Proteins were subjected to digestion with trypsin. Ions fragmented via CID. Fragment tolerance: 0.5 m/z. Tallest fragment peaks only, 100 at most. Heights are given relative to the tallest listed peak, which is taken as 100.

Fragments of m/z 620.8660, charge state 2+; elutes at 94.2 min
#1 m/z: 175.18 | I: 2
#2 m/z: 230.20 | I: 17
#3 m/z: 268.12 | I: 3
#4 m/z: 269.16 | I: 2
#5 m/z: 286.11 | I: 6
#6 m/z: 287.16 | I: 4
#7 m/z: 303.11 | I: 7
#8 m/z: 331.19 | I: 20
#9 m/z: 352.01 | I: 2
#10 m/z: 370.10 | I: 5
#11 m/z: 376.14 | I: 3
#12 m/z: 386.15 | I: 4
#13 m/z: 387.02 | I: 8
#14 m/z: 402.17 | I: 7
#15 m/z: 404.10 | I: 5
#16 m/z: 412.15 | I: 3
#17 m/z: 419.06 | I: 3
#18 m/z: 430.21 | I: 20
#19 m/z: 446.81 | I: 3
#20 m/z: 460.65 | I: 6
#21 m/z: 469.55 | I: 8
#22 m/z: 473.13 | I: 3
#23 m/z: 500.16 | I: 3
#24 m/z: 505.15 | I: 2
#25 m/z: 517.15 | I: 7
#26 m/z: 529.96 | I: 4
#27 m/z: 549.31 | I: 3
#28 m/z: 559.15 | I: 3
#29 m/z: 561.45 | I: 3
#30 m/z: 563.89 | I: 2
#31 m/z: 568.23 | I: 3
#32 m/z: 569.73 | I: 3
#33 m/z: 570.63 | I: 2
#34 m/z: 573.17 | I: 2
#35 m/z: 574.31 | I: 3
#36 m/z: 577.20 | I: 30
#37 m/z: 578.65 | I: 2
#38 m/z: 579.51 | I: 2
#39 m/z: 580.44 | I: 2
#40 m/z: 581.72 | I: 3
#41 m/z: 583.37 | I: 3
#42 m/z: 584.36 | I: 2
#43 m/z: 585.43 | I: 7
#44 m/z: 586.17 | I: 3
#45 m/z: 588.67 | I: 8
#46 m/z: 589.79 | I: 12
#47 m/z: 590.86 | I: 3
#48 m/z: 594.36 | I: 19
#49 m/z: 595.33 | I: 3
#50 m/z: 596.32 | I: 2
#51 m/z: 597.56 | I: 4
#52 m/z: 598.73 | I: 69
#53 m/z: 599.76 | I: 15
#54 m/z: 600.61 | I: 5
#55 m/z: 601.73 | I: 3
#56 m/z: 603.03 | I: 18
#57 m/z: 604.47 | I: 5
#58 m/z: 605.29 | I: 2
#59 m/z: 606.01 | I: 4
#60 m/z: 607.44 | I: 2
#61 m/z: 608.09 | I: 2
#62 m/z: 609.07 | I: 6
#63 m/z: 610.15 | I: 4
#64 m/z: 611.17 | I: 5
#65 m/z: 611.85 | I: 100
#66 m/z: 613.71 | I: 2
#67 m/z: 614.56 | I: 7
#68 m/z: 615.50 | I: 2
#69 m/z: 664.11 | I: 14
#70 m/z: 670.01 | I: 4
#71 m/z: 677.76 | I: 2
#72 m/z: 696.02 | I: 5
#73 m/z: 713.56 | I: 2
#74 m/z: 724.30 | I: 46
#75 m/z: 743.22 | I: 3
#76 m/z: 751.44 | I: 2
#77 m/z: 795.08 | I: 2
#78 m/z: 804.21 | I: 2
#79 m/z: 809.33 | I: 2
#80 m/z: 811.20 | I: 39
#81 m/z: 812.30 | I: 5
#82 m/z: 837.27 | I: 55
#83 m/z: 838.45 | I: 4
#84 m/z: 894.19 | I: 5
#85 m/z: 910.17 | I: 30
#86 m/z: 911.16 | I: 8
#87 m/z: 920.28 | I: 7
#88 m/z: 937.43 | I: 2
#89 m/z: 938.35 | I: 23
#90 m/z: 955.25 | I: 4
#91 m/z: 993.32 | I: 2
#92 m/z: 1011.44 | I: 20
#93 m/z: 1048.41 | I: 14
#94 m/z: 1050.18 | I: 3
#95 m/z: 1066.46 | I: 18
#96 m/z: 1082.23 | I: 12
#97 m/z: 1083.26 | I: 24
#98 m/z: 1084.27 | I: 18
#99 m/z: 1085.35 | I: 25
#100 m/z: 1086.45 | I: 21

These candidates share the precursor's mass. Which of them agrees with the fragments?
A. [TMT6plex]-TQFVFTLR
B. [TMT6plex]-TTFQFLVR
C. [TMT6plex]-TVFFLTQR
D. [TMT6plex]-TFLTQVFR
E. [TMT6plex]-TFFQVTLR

Choose C, [TMT6plex]-TVFFLTQR. How many b and y ions does each candidate match? 5 for A, 8 for B, 14 for C, 5 for D and 4 for E.

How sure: 99%
Fragment annotation:
| m/z | ion |
|---|---|
| 331.19 | b1+ |
| 386.15 | y3-H2O+ |
| 387.02 | y3-NH3+ |
| 402.17 | a2+ |
| 404.10 | y3+ |
| 412.15 | b2-H2O+ |
| 430.21 | b2+ |
| 500.16 | y4-NH3+ |
| 517.15 | y4+ |
| 549.31 | a3+ |
| 559.15 | b3-H2O+ |
| 577.20 | b3+ |
| 611.85 | prec-H2O++ |
| 664.11 | y5+ |
| 724.30 | b4+ |
| 811.20 | y6+ |
| 812.30 | y6+ M+1 |
| 837.27 | b5+ |
| 838.45 | b5+ M+1 |
| 910.17 | y7+ |
| 911.16 | y7+ M+1 |
| 938.35 | b6+ |
| 1048.41 | b7-H2O+ |
| 1066.46 | b7+ |